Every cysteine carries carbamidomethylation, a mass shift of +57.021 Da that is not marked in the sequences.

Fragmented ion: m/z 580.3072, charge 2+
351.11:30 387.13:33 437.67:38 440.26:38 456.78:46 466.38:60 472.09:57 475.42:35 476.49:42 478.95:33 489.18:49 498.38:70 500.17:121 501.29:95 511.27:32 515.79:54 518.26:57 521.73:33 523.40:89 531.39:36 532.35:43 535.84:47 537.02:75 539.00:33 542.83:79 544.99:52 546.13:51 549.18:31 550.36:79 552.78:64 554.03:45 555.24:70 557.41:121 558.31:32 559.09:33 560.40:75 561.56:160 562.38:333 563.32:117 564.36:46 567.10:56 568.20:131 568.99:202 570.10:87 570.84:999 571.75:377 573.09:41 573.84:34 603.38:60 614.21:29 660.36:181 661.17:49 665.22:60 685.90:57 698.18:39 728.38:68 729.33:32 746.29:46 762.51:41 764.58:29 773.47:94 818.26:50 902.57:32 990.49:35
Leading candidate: SAVELGGGSLNR - almost certain
Theoretical neutral mass: 1158.5993 Da
Explained intensity: 31%
Residues the ladder does not order: S1-V3, G7-R12
Interpreted peaks:
| m/z | ion |
|---|---|
| 500.17 | b5 |
| 557.41 | b6 |
| 558.31 | b6 isotope |
| 570.84 | p-H2O^2 |
| 603.38 | y6 |
| 660.36 | y7 |
| 661.17 | y7 isotope |
| 773.47 | y8 |
| 902.57 | y9 |

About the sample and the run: The sample originates from Ceratopteris richardii. Recorded for this sample: run type: fraction series; material: frond extract; extract: native extract, size exclusion chromatography. The protein sample was treated with trypsin for digestion. For these measurements the instrument was Orbitrap Fusion. Fragment tolerance: 0.5 m/z.